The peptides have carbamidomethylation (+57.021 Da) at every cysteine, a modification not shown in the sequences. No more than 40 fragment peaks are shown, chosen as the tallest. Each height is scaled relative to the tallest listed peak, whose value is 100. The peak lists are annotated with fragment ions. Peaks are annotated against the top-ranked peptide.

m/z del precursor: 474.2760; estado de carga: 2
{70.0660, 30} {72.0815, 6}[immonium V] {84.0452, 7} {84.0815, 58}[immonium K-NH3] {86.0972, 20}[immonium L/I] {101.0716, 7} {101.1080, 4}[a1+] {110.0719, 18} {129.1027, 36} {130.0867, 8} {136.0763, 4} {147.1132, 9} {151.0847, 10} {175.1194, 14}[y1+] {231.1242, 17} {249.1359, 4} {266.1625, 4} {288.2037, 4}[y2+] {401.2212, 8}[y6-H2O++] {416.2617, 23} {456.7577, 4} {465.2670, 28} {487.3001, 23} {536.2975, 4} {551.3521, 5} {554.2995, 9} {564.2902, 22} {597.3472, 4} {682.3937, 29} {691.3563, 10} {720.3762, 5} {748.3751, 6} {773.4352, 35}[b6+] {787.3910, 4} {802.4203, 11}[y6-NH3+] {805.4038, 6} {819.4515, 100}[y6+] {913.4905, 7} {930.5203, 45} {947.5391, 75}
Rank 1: KRVM(+15.99)T(+27.99)LR
Match confidence: leaning, 80%
Close rivals: KVRM(+15.99)T(+27.99)LR, doubtful, 10%
These differ by one swap of neighbours.

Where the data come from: Sample species: Sordaria macrospora. The sample: material: mycelium; medium: Sordaria Westergaard's medium with 50 nM biotin and 40 mg/L arginine; time: 4 days growth; treatment: biotin boost 10 µM, 30 min; extract: biotin affinity purification (Strep-Tactin). Protease for the digest: trypsin. The measurements were made on Q Exactive HF. The software merged each recognised isotope cluster into one peak at charge 1.